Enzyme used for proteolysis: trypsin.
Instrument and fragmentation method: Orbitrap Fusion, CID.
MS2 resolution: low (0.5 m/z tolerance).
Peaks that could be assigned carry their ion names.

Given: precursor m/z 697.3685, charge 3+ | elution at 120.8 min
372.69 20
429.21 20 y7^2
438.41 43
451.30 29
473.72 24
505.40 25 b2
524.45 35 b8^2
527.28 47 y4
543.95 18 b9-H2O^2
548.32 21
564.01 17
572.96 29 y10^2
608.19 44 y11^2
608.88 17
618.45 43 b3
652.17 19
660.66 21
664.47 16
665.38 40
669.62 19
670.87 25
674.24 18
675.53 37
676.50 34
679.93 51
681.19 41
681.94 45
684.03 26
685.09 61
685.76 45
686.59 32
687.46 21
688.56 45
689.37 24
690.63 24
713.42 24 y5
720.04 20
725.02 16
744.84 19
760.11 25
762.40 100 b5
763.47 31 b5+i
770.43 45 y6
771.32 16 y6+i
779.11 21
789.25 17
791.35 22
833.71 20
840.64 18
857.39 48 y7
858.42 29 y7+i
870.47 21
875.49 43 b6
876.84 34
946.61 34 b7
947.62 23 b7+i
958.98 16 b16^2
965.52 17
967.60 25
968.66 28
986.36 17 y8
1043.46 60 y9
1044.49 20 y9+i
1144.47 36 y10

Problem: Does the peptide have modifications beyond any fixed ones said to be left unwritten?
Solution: Yes. The peptide carries the following: a TMTpro tag on the N-terminus.

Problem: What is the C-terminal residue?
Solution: R, arginine.

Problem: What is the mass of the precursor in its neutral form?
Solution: The expression (m/z − 1.00728) × 3 evaluates to 2089.084 Da.

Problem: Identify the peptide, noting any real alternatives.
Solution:
1) [TMTpro]-SLLSGLATGESGWSQHR - high

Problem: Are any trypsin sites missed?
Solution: None present.